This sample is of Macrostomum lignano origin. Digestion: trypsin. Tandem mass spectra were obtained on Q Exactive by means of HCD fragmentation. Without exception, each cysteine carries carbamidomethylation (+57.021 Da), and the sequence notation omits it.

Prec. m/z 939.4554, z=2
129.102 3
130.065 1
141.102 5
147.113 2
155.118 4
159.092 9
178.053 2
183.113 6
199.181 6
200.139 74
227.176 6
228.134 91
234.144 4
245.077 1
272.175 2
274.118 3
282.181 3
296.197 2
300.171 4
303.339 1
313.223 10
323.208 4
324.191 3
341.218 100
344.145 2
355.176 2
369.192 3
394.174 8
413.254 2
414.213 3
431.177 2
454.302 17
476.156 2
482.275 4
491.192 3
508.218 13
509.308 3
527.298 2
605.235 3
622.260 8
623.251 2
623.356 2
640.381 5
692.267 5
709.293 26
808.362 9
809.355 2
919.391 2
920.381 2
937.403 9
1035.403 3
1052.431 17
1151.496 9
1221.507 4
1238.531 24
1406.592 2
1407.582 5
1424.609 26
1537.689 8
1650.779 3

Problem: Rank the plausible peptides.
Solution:
1. NILIWSVDEVSNNCSK | 99%

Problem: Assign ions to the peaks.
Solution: 129.102 y1-H2O | 147.113 y1 | 159.092 imm(W) | 199.181 internal IL-CO | 200.139 a2 | 227.176 internal IL | 228.134 b2 | 234.144 y2 | 245.077 internal DE | 272.175 internal IW-CO | 274.118 internal WS | 300.171 internal IW | 313.223 a3 | 323.208 b3-H2O | 324.191 b3-NH3 | 341.218 b3 | 344.145 internal VDE | 394.174 y3 | 413.254 internal LIW | 431.177 internal SVDE | 454.302 b4 | 476.156 internal SNNC | 491.192 y4-NH3 | 508.218 y4 | 605.235 y5-NH3 | 622.260 y5 | 623.356 b5-NH3 | 640.381 b5 | 692.267 y6-NH3 | 709.293 y6 | 808.362 y7 | 919.391 y8-H2O | 920.381 y8-NH3 | 937.403 y8 | 1035.403 y9-NH3 | 1052.431 y9 | 1151.496 y10 | 1221.507 y11-NH3 | 1238.531 y11 | 1406.592 y12-H2O | 1407.582 y12-NH3 | 1424.609 y12 | 1537.689 y13 | 1650.779 y14

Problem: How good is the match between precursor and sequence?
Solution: Calculated m/z: 939.4567; error: -1.4 ppm.